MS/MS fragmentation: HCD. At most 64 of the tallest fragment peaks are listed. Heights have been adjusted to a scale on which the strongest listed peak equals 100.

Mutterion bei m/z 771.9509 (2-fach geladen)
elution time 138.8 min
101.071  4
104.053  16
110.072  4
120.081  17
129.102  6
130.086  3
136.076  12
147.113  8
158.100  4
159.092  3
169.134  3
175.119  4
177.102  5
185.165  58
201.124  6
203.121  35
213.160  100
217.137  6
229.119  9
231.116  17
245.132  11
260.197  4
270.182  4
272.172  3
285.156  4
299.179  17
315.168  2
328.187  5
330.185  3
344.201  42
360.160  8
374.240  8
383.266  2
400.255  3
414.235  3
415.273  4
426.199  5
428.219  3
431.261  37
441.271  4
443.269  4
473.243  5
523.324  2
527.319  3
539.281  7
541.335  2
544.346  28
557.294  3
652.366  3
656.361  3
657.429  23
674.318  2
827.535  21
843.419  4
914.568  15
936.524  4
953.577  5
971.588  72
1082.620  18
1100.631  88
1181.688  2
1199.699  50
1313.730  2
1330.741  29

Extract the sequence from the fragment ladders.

For precursor m/z 771.9509 and charge 2+: neutral mass 1541.887 Da.

The y series is read from the C-terminus and starts from water plus a proton (19.018):
y1 147.113: +128.095 = K
y2 260.197: +113.084 = L/I
y3 374.240: +114.043 = N
y4 431.261: +57.021 = G
y5 544.346: +113.085 = L/I
y6 657.429: +113.083 = L/I
y8 827.535: +170.106 = a gap (could be A + V, or G + L/I, in either order)
y9 914.568: +87.033 = S
y10 971.588: +57.020 = G
y11 1100.631: +129.043 = E
y12 1199.699: +99.068 = V
y13 1330.741: +131.042 = M
Going from the last y ion to the whole peptide (MH+): 212.15 = a gap (could be L/I + V, in either order)

The b ions, taken from the N-terminus, build up from a proton (1.007):
b2 213.160: +212.153 = a gap (could be L/I + V, in either order)
b3 344.201: +131.041 = M
b4 443.269: +99.068 = V

That gives <gap 212.153>MVEGS<gap 170.106>LLGNLK; these steps do not settle the rest. Any L could be I.

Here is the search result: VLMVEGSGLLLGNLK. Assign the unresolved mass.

- VL: calculated 212.152, observed 212.153
- GL: calculated 170.106, observed 170.106
Calculated mass 1541.885 Da; observed 1541.887 Da.

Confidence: very strong
Interpreted peaks: [(147.11, "y1"), (260.20, "y2"), (374.24, "y3"), (431.26, "y4"), (544.35, "y5"), (657.43, "y6"), (827.54, "y8"), (914.57, "y9"), (971.59, "y10"), (1100.63, "y11"), (1199.70, "y12"), (1330.74, "y13"), (213.16, "b2"), (344.20, "b3"), (443.27, "b4"), (129.10, "y1-H2O"), (130.09, "y1-NH3"), (414.24, "y4-NH3"), (527.32, "y5-NH3"), (953.58, "y10-H2O"), (1082.62, "y11-H2O"), (1181.69, "y12-H2O"), (185.17, "a2"), (415.27, "a4"), (201.12, "int VE-CO"), (203.12, "int MV-CO"), (217.14, "int LM-CO"), (229.12, "int VE"), (231.12, "int MV"), (245.13, "int LM"), (285.16, "int LGN"), (315.17, "int GSGL"), (360.16, "int MVE"), (473.24, "int LMVE"), (104.05, "imm(M)")]